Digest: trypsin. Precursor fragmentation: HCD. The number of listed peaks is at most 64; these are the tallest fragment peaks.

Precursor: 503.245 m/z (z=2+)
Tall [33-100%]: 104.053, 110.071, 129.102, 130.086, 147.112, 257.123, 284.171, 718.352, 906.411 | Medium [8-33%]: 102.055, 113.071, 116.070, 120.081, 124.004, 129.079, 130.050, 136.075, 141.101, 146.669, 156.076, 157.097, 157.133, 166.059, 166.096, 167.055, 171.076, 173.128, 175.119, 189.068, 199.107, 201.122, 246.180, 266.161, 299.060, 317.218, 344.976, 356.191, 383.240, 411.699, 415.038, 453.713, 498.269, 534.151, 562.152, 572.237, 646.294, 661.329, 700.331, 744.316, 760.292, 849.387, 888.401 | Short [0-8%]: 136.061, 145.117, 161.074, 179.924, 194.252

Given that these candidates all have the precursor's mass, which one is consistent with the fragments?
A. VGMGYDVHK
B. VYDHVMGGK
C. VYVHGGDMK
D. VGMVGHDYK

Chosen: A (VGMGYDVHK).

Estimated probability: 0.99
Annotated peaks: 147.112 y1, 284.171 y2, 383.240 y3, 498.269 y4, 661.329 y5, 718.352 y6, 849.387 y7, 906.411 y8, 453.713 y8 2+, 157.097 b2, 130.086 y1-NH3, 266.161 y2-H2O, 888.401 y8-H2O, 129.102 a2, 161.074 internal-GM-CO, 189.068 internal-GM, 104.053 imm(M), 110.071 imm(H), 136.075 imm(Y)